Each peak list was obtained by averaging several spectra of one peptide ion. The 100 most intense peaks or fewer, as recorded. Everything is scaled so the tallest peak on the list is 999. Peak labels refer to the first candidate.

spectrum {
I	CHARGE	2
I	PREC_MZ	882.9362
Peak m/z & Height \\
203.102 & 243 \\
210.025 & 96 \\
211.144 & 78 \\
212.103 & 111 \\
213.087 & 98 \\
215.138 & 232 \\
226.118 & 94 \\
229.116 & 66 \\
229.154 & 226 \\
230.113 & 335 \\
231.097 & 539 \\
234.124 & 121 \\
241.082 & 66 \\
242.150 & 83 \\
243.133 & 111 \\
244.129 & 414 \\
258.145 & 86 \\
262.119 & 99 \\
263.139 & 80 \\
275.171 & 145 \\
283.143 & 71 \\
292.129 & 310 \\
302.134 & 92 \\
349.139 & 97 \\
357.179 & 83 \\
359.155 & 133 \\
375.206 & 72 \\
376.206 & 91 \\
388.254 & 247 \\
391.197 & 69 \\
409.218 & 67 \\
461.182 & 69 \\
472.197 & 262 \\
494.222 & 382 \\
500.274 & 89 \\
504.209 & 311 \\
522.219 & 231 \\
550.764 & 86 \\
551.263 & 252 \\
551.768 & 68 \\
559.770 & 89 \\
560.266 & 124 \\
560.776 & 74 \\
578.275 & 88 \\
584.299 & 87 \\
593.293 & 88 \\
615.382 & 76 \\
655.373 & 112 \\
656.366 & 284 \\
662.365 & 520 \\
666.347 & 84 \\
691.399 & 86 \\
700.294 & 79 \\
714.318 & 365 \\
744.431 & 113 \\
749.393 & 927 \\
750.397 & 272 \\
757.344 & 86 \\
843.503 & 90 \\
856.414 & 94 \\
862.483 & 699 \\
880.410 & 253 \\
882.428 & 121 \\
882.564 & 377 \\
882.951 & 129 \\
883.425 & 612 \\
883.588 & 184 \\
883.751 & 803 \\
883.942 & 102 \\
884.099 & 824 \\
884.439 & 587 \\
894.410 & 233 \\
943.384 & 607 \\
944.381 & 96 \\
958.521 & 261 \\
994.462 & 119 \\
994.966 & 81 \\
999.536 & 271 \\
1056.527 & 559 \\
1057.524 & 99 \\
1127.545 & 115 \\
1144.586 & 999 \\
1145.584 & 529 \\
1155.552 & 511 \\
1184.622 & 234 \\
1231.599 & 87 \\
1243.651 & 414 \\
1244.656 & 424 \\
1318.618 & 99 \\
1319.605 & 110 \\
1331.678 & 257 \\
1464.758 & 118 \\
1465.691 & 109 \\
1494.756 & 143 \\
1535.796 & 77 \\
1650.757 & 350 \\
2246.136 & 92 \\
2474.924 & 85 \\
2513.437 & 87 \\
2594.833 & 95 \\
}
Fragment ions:
ion	m/z
y2 +QK	275.171
y3 +I	388.254
y5 +NI	615.382
y6 +E	744.431
y8 +DV	958.521
y10 +GE	1144.586
y11 +V	1243.651
b2 +TE	231.097
b3 +A	302.134
b4 +G	359.155
b5 +Y	522.219
y2-NH3	258.145
y10-NH3	1127.545
b2-H2O	213.087
b5-H2O	504.209
a2	203.102
a5	494.222
internal AGY	292.129
internal ENI	357.179
internal AGYV	391.197
y10 iso1	1145.584
y11 iso1	1244.656
Best candidate: TEAGYVGEDVENIIQK
Assignment confidence: very high, 99%
Modified residues: none | Elemental formula: C76H121N19O29 | Cleavages seen: 10 of 15 | Source protein: ATP-dependent Clp protease ATP-binding subunit ClpX (clpX, P0A6H1) | Species: Escherichia coli | Residues whose order the peaks leave open: T1-E2, G7-E8, D9-V10, N12-I13, Q15-K16

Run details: The sample was taken from Escherichia coli. The fragments were produced by HCD.